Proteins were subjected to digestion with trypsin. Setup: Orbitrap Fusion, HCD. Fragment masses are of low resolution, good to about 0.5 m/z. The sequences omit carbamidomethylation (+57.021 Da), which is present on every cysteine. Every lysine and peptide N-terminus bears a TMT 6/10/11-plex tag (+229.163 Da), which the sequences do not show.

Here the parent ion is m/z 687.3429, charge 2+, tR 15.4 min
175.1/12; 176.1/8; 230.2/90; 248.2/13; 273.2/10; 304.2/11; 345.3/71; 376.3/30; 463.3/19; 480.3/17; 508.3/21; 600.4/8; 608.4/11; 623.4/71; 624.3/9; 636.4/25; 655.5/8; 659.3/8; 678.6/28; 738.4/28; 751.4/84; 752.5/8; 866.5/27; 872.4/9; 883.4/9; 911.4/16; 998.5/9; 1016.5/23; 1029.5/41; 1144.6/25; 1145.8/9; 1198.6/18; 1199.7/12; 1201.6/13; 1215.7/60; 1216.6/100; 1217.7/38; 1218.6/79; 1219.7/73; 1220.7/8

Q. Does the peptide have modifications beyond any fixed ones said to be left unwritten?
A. No, none.

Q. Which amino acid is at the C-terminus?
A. Lysine [K].

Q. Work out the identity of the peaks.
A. 345.3 [b_1] | 376.3 [y_1] | 463.3 [y_2] | 480.3 [a_2] | 508.3 [b_2] | 608.4 [a_3] | 623.4 [y_3] | 624.3 [y_3 13C] | 636.4 [b_3] | 678.6 [parent-H2O^2] | 738.4 [y_4] | 751.4 [b_4] | 752.5 [b_4 13C] | 866.5 [y_5] | 911.4 [b_5] | 998.5 [b_6] | 1029.5 [y_6]

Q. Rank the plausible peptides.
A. DYQDCSK
Certainty: 99%
Next best: none in contention